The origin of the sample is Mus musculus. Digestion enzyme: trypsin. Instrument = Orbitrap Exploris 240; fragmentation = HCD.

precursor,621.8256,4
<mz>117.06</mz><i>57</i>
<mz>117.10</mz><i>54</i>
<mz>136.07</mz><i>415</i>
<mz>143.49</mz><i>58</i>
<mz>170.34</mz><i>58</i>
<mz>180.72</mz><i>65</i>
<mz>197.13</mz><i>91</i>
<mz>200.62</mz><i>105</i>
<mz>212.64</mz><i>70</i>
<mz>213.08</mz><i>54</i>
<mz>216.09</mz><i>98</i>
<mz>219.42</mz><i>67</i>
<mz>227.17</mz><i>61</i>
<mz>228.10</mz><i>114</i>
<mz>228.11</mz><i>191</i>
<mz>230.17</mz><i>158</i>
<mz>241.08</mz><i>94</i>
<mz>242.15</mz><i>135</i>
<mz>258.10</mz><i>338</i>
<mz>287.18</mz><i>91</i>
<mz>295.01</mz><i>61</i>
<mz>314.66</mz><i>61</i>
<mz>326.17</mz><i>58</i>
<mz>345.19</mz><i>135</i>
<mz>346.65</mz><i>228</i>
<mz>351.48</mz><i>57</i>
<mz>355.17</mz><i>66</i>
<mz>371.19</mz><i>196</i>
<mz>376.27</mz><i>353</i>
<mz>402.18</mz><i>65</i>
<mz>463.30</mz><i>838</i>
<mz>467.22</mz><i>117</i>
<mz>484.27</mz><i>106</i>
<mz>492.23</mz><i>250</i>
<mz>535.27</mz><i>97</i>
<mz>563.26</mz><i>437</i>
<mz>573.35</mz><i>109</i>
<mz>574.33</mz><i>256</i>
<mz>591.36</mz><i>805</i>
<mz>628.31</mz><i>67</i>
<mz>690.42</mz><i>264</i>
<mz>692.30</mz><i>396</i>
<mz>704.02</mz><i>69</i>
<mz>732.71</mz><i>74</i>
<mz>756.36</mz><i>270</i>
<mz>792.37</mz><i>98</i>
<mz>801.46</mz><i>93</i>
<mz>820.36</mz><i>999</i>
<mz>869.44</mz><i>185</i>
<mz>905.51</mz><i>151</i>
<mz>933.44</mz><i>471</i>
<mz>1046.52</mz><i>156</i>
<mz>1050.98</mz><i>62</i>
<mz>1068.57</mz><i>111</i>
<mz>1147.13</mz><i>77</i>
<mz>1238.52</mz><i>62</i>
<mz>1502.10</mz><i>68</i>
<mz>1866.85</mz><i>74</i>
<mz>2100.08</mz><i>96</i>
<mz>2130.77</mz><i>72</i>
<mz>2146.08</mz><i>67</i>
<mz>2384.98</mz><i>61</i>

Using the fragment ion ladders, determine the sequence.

The precursor's neutral mass is 2483.273 Da, given m/z 621.8256 and charge 4+.

Series: y; read from: C-terminus; start: water plus a proton (19.018):
y1 376.27: +357.25 = K(+229.16)
y2 463.30: +87.03 = S
y3 591.36: +128.06 = Q
y4 690.42: +99.06 = V
y6 905.51: +215.09 = a mass that would fit N + T, or Q + S
y7 1068.57: +163.06 = Y
What is left from the last y ion to MH+: 1415.71 = a stretch that the mass alone does not identify

In the b series, reading runs from the N-terminus and begins at a proton (1.007):
b1 345.19: +344.18 = maybe D, after taking off the terminal +229.16
b2 492.23: +147.04 = M(+15.99)
b3 563.26: +71.03 = A
b4 692.30: +129.04 = E
b5 820.36: +128.06 = Q
b6 933.44: +113.08 = L/I
b7 1046.52: +113.08 = L/I

b 1046.52 plus y 1068.57 differs from the neutral mass plus two protons by 370.20 = a stretch that the mass alone does not identify

Putting the steps together: <gap 344.18>M(+15.99)AEQLL<gap 370.20>Y<gap 215.09>VQSK(+229.16). This is not a full sequence. L = Leu or Ile.

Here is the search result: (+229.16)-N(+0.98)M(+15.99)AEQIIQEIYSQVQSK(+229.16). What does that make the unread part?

344.18: (+229.16)-N(+0.98), 344.190 by calculation
370.20: QEI, 370.185 by calculation
215.09: SQ, 215.091 by calculation
Its calculated mass is 2483.298 Da, and the precursor gives 2483.273.

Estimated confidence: 0.99
Fragment matches: immonium Y = 136.07, int(SQ) = 216.09, int(II) = 227.17, tag ion = 230.17, int(QI) = 242.15, int(EQ) = 258.10, y3-18^2 = 287.18, b1 = 345.19, int(EQI) = 371.19, y1 = 376.27, y2 = 463.30, int(EQII) = 484.27, b2 = 492.23, a3 = 535.27, b3 = 563.26, y3-18 = 573.35, y3-17 = 574.33, y3 = 591.36, b4-64 = 628.31, y4 = 690.42, b4 = 692.30, b5-64 = 756.36, a5 = 792.37, y5-17 = 801.46, b5 = 820.36, b6-64 = 869.44, y6 = 905.51, b6 = 933.44, b7 = 1046.52, y7 = 1068.57